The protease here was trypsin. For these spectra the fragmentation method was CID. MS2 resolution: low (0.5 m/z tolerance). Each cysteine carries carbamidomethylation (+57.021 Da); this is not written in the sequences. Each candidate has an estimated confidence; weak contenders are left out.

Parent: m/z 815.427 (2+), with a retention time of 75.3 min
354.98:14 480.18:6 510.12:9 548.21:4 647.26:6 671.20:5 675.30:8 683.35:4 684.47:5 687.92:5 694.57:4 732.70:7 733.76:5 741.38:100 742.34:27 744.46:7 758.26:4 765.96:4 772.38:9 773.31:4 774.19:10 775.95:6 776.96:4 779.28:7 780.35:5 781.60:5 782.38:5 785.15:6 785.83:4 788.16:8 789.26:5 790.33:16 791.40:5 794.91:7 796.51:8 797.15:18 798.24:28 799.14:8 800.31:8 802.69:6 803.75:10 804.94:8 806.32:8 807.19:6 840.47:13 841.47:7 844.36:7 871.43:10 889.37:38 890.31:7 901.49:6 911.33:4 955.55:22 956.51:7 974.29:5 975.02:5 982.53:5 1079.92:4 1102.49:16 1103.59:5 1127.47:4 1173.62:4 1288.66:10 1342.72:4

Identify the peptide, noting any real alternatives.
ELVDAFDVPDQIIR
Posterior probability: 99%
Close rivals: none close

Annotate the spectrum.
{"510.12": "b5-H2O+", "647.26": "a6+", "675.30": "b6+", "741.38": "y6+", "742.34": "y6+ iso1", "772.38": "b7-H2O+", "773.31": "b7-H2O+ iso1", "790.33": "b7+", "791.40": "b7+ iso1", "840.47": "y7+", "841.47": "y7+ iso1", "871.43": "b8-H2O+", "889.37": "b8+", "890.31": "b8+ iso1", "955.55": "y8+", "956.51": "y8+ iso1", "1102.49": "y9+", "1103.59": "y9+ iso1", "1173.62": "y10+", "1288.66": "y11+", "1342.72": "b12+"}